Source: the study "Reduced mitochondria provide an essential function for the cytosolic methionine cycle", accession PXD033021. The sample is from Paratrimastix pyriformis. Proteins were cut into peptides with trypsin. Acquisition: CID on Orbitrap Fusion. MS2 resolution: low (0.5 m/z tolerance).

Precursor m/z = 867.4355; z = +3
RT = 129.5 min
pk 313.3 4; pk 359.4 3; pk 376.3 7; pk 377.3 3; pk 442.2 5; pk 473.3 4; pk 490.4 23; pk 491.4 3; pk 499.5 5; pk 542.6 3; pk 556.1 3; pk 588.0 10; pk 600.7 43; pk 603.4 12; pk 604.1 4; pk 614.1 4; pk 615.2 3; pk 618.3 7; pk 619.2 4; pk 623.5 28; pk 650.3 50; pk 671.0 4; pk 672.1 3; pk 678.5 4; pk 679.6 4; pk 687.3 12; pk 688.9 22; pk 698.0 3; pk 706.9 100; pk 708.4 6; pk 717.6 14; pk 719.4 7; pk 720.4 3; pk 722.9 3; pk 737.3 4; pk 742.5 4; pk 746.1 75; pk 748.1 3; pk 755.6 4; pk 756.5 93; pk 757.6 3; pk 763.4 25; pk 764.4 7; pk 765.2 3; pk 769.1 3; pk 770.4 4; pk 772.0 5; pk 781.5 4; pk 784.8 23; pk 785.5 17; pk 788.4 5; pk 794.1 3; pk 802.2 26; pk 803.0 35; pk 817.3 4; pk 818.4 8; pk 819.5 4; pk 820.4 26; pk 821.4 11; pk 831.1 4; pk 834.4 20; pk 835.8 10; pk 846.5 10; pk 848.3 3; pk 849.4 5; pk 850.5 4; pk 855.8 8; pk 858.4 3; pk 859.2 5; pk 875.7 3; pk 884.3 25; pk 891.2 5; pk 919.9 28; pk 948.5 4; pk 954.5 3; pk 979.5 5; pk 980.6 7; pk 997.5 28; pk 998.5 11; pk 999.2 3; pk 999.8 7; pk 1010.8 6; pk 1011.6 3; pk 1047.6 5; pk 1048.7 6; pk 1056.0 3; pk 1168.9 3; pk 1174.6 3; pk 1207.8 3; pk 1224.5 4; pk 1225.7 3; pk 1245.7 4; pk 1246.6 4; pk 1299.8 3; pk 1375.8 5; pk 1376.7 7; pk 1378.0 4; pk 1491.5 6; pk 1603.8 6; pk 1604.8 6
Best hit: (tmt)-C(cam)DITTPQEAMGGIYAC(cam)LNK(tmt)
Confidence in the match: 0.99
Could also be: n/a
Mods: a TMT 6/10/11-plex tag on the N-terminus, carbamidomethylation on C1, carbamidomethylation on C16 and a TMT 6/10/11-plex tag on K19
Chemical formula: C105[13C]8H184N26[15N]2O35S3
Calculated monoisotopic mass: 2599.2850 Da
Precursor error: -0.1 ppm
Intensity explained: 43%
Bond coverage: 15 of 18
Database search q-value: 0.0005
Observed mass: 2599.285 Da
Cleavage: one end was not made by the enzyme
Matched peaks: 376.3 = y1, 490.4 = y2, 603.4 = y3, 763.4 = y4, 834.4 = y5, 997.5 = y6, 678.5 = y10++, 1048.7 = y17++, 618.3 = b3, 719.4 = b4, 820.4 = b5, 1174.6 = b8, 588.0 = b8++, 1245.7 = b9, 623.5 = b9++, 1376.7 = b10, 688.9 = b10++, 717.6 = b11++, 746.1 = b12++, 1603.8 = b13, 802.2 = b13++, 884.3 = b14++, 919.9 = b15++, 1056.0 = b17++, 473.3 = y2-NH3, 979.5 = y6-H2O, 491.4 = y2 M+1, 619.2 = b3 M+1, 720.4 = b4 M+1, 764.4 = y4 M+1, 821.4 = b5 M+1, 998.5 = y6 M+1, 1246.6 = b9 M+1, 1604.8 = b13 M+1